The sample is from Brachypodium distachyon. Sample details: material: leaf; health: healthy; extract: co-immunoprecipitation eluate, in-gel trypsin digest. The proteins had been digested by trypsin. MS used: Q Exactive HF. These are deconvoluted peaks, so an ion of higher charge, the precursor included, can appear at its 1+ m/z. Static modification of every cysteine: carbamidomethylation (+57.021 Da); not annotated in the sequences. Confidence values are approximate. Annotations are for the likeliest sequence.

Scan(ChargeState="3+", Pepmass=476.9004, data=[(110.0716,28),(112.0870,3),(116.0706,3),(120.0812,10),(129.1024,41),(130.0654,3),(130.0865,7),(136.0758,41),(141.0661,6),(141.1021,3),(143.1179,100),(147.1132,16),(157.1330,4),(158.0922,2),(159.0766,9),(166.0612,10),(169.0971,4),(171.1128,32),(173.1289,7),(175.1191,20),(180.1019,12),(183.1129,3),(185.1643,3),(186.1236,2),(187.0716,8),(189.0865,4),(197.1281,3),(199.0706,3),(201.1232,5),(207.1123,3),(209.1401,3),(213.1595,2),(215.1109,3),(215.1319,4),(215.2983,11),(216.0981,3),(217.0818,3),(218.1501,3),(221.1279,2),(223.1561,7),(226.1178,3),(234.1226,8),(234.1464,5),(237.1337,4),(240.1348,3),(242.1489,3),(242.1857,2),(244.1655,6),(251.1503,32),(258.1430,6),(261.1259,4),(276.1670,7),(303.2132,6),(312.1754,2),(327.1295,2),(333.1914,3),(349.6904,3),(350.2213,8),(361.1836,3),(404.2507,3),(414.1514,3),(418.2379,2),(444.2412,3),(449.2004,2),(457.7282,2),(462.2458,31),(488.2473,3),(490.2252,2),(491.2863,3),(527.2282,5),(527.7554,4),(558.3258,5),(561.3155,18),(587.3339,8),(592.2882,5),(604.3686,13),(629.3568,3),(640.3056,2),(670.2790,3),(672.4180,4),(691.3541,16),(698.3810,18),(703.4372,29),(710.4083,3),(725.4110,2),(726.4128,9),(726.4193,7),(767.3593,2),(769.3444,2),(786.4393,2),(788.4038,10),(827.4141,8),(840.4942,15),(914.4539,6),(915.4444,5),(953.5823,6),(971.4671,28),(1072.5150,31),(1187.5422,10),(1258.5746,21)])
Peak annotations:
110.07  Imm-H
112.09  Imm-R-NH3
141.07  internal TG-H2O
143.12  a2
158.09  y1-NH3
159.08  internal TG
171.11  b2
175.12  y1
187.07  internal AD
189.09  internal DT-CO
199.07  internal DT-H2O
209.14  internal HV-CO
217.08  internal DT
237.13  internal HV
242.15  b3
276.17  y2
349.69  y5 2+
444.24  y3-H2O
457.73  y7 2+
462.25  y3
527.76  y9-H2O 2+
561.32  y4
698.38  y5
827.41  y6
914.45  y7
971.47  y8
1072.52  y9
1187.54  y10
1258.57  y11
Interpretation: AVADTGSEHVWTR
Chance of being right: 0.99
PTMs: none | Formula: C61H93N19O21 | Calculated mass: 1427.6793 Da | Precursor mass error: +0.0 ppm | Explained intensity: 46% | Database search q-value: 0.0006 | From protein: Peptidase A1 domain-containing protein (LOC104583891, I1IFX1) | Order not fixed by the main ion series: A1-V2